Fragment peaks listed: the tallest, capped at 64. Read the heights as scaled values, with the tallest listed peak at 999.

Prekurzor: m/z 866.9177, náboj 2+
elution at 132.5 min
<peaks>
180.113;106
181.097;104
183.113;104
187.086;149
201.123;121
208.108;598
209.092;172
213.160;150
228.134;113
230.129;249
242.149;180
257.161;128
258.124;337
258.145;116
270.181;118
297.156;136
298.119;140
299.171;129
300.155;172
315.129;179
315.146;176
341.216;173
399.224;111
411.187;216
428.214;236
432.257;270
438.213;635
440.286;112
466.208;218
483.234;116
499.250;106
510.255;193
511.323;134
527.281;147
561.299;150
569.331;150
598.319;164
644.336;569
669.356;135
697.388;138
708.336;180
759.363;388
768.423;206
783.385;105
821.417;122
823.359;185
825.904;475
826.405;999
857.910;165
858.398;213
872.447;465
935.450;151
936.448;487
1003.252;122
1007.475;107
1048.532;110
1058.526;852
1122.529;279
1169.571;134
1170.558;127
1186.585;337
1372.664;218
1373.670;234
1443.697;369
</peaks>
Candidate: QPAWQWLDM(+15.99)ESAVR [90%]
Intensity explained: 47%
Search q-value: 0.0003
Protein match: Probable phosphoketolase (CT1524, Q8KCA0)
Protein positions: 588-601
Residues whose order the peaks leave open: Q1-A3, S11-R14
Peaks accounted for:
1058.526,y9-CH4SO
208.108,b2-H2O
644.336,y6-CH4SO
936.448,y8
872.447,y8-CH4SO
759.363,y7-CH4SO
1443.697,y12-CH4SO
1186.585,y10-CH4SO
1122.529,y9
432.257,y4
1373.670,y11-CH4SO+i
466.208,b4-NH3
1372.664,y11-CH4SO
858.398,precursor-NH3²⁺
823.359,y7
708.336,y6
209.092,b2-NH3
857.910,precursor-H2O²⁺
561.299,y5
297.156,b3
257.161,y2-NH3
258.145,internal SAV
483.234,b4
1007.475,b8-H2O

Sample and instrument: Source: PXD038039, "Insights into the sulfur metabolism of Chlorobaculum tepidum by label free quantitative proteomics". The biological source of the sample is Chlorobaculum tepidum TLS. Label-free proteomics of the green sulfur bacterium Chlorobaculum tepidum at different metabolic states: sulfur production (10 h), start (20 h) and end (40 h) of sulfur consumption after incubation. Whole cell lysates and purified extracellular sulfur globules were analysed. Experimental condition: material: whole cell lysate; time: 20 hours post incubation. The proteins underwent trypsin digestion. The method of fragmentation was HCD.